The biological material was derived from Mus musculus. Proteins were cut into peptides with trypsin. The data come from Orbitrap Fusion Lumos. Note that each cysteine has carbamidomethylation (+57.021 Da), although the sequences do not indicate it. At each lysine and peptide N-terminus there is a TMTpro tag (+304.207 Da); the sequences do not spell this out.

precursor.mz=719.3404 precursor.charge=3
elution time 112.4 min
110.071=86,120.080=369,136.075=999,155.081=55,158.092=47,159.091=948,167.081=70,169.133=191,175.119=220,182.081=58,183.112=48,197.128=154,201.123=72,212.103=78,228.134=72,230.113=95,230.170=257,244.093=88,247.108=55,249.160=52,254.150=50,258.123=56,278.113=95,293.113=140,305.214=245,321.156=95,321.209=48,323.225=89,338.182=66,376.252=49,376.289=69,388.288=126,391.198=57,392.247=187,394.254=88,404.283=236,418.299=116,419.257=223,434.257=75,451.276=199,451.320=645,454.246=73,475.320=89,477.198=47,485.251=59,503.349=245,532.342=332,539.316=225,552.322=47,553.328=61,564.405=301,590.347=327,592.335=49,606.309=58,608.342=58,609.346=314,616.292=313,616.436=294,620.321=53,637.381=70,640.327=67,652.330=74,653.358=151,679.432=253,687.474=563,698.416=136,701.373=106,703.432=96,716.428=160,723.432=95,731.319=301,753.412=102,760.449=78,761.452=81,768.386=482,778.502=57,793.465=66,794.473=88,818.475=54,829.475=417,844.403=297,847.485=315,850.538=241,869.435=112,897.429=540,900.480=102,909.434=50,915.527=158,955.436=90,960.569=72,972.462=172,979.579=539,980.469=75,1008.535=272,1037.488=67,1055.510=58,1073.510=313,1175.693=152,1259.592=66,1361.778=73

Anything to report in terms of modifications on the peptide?
No modifications to list.

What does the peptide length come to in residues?
The peptide has 14 residues.

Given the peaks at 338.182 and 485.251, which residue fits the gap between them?
The spacing comes out at 147.069. That corresponds to phenylalanine (F), residue mass 147.068.

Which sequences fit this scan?
SFNDEWTQLDMFYR, probability 0.99

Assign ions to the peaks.
mz,ion
120.080,Imm-F
136.075,Imm-Y
158.092,y1-NH3
159.091,Imm-W
175.119,y1
305.214,tag ion
321.156,y2-NH3
338.182,y2
392.247,b1
485.251,y3
539.316,b2
616.292,y4
653.358,b3
731.319,y5
768.386,b4
844.403,y6
869.435,a5
897.429,b5
955.436,y7-NH3
972.462,y7
1073.510,y8
1259.592,y9

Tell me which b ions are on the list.
b1, b2, b3, b4 and b5.

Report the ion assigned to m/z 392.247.
m/z 392.247 is b1: the first residue (S), charge 1+.